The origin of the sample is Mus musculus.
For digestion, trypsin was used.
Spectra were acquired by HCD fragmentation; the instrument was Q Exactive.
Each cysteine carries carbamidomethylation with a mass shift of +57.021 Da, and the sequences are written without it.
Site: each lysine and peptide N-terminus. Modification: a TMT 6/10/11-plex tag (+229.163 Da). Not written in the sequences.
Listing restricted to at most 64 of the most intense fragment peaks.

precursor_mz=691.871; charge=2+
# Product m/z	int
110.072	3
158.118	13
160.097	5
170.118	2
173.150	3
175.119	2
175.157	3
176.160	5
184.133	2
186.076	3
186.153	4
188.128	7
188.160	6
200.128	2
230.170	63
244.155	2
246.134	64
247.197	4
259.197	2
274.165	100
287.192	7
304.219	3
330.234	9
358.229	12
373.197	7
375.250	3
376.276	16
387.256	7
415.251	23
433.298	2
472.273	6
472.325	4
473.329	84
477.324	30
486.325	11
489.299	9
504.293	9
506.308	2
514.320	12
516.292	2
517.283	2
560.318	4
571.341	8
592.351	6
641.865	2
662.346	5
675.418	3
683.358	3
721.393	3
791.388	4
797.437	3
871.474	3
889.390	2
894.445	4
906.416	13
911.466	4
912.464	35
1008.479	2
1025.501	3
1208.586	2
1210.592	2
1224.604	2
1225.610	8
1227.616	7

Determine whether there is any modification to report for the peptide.
Yes. Present: oxidation to kynurenine on W3.

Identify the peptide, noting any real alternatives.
{"QNW[Trp->Kynurenin]EDTK": "90%"}

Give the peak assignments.
230.170 is cleaved tag | 330.234 is a_1 | 358.229 is b_1 | 376.276 is y_1 | 472.273 is b_2 | 477.324 is y_2 | 592.351 is y_3 | 662.346 is b_3 | 683.358 is precursor-NH3++ | 721.393 is y_4 | 791.388 is b_4 | 889.390 is b_5-NH3 | 894.445 is y_5-NH3 | 906.416 is b_5 | 911.466 is y_5 | 1008.479 is y_6-NH3 | 1025.501 is y_6

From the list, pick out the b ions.
b1, b2, b3, b4 and b5.

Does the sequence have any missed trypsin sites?
It has none.

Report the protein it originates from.
Nebulin (Neb, A0A571BF58), residues 169 to 175 (shared; other genes: 1).

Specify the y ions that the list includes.
y1, y2, y3, y4, y5 and y6.